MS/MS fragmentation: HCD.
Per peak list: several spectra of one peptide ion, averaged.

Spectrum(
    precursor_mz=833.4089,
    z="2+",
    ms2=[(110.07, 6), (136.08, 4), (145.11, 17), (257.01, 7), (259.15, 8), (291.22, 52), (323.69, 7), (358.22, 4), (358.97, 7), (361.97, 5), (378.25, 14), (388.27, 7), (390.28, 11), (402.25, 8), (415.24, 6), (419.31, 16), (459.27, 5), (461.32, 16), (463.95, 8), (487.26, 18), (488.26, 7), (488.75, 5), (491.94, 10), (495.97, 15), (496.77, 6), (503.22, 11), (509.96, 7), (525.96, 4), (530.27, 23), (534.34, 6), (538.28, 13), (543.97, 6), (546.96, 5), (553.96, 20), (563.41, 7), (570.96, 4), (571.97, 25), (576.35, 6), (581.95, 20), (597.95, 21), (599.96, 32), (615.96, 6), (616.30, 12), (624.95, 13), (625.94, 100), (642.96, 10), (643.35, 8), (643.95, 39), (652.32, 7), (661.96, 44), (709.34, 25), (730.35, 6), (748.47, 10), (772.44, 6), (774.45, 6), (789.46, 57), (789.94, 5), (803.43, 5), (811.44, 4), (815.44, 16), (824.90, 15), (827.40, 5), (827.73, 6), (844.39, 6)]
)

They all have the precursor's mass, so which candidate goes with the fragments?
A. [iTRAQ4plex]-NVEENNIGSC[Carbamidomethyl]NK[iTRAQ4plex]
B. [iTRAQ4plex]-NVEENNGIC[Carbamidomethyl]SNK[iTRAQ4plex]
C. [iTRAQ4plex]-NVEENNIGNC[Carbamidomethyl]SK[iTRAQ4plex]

Option C. Matched ions (b and y): 9 for A, 8 for B and 11 for C.

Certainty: 99%
Identified fragments: 145.11 is whole tag, 259.15 is b1+, 291.22 is y1+, 358.22 is b2+, 378.25 is y2+, 459.27 is a3+, 487.26 is b3+, 488.26 is b3+ isotope, 538.28 is y3+, 616.30 is b4+, 652.32 is y4+, 709.34 is y5+, 730.35 is b5+, 824.90 is precursor-NH3++, 844.39 is b6+